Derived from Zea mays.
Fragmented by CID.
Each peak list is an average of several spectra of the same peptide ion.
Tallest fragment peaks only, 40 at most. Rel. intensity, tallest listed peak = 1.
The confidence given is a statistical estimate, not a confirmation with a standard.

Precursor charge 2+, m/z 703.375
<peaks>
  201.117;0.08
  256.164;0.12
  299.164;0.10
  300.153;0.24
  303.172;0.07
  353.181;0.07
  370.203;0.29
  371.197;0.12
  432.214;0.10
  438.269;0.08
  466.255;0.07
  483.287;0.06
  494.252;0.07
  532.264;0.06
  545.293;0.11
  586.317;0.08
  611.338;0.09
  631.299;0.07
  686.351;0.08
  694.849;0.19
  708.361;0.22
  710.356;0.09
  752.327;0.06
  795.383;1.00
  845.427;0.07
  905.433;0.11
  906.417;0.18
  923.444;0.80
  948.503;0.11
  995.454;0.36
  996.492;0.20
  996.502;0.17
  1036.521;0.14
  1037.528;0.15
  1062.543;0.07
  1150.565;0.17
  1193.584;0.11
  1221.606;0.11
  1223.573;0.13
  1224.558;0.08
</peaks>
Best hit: LAANLQSYLEQR, 0.99
Modified residues: none
Molecular formula: C61H100N18O20
Calculated monoisotopic mass: 1404.7361 Da
Share of listed intensity explained: 64%
Residues whose order the peaks leave open: L1-A2, Q11-R12
Fragment ions:
- 303.17: y2
- 432.21: y3
- 545.29: y4
- 708.36: y5
- 795.38: y6
- 923.44: y7
- 1036.52: y8
- 1150.57: y9
- 1221.61: y10
- 256.16: b3
- 370.20: b4
- 483.29: b5
- 611.34: b6
- 905.43: y7-H2O
- 906.42: y7-NH3
- 353.18: b4-NH3
- 466.26: b5-NH3
- 694.85: precursor-NH3^2+
- 299.16: int ANL
- 1037.53: y8 13C